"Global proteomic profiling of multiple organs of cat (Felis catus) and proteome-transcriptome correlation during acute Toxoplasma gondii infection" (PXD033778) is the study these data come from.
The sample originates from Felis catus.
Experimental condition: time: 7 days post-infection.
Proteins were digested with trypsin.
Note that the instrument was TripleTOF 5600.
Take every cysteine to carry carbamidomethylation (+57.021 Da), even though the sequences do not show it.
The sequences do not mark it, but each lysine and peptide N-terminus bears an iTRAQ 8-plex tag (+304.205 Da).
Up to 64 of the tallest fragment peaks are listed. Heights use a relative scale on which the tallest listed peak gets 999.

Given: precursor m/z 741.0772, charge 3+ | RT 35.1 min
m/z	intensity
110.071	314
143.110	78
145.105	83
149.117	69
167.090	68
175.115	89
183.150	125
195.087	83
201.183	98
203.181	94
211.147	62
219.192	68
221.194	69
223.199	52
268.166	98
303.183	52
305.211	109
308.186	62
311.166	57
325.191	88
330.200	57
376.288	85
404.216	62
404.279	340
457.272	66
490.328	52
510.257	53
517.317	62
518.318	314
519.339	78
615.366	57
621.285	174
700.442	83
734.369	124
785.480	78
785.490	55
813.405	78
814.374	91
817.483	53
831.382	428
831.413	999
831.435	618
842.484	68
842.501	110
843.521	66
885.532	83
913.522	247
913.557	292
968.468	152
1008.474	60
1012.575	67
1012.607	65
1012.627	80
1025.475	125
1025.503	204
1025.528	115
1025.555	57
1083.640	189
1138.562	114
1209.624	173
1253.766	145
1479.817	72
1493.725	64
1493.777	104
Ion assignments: {"831.413": "y8", "404.279": "b1", "110.071": "imm(H)", "518.318": "b2", "913.557": "b7", "1025.503": "y10", "1083.640": "b9", "621.285": "y6", "1209.624": "y12", "968.468": "y9", "1253.766": "b11", "734.369": "y7", "1138.562": "y11", "842.501": "b6", "305.211": "whole tag", "1493.777": "y16", "268.166": "int. PLG", "814.374": "y8-NH3", "376.288": "a1", "195.087": "int. GH", "785.480": "b5", "813.405": "y8-H2O", "1012.607": "b8", "1008.474": "y10-NH3", "615.366": "b3", "490.328": "a2", "303.183": "y3"}
Proposed sequence: VNPLGGAVALGHPLGCTGAR
Estimated confidence: confident
Mods: only the fixed ones
Calculated monoisotopic mass: 2220.2104 Da
Precursor error: -0.3 ppm
Intensity explained: 55%
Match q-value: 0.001
Protein match: Acetyl-CoA acyltransferase 1 (ACAA1, A0ABI7WP67)
Protein positions: 368-387
Measured neutral mass: 2220.210 Da
Stretches of unproven order: G15-T17, G18-R20